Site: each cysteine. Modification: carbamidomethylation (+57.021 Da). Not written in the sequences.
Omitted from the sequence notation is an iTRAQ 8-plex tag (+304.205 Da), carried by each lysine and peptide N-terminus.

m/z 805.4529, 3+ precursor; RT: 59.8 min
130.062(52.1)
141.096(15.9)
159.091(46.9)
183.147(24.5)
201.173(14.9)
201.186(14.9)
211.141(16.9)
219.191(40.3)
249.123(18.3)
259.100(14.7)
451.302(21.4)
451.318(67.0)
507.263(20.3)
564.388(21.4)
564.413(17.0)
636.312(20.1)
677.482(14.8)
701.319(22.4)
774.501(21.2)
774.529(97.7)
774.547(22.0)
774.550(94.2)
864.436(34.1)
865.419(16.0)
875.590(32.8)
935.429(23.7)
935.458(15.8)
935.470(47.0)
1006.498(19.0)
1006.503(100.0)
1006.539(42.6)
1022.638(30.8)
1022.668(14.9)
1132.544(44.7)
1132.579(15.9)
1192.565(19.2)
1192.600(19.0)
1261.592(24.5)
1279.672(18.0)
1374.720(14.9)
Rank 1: SDELDAAWSLFTPLLK - confident, 99%
Elemental formula: C98[13C]14H176N24[15N]2O32 | Backbone bonds with an ion: 12 of 15 | Precursor neutral mass: 2413.337 Da | Residues whose order the peaks leave open: S1-D2, L4-D5, S9-L10
Identified fragments: {"y1+": 451.318, "immonium W": 159.091, "b5+": 864.436, "y5+": 875.590, "b9-H2O+": 1261.592, "y4+": 774.547, "b2+": 507.263, "b3+": 636.312, "b8+": 1192.565, "b7+": 1006.498, "y2+": 564.413, "b6+": 935.458, "y6+": 1022.668, "y3+": 677.482}

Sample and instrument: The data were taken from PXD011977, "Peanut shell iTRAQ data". The sample originates from Arachis hypogaea. Conditions of this sample: run type: fraction series; material: shell; extract: high-pH reversed-phase peptide fraction; itraq channels: mixed treatment conditions. Peptides were generated by digestion with trypsin. Note that the instrument was TripleTOF 5600.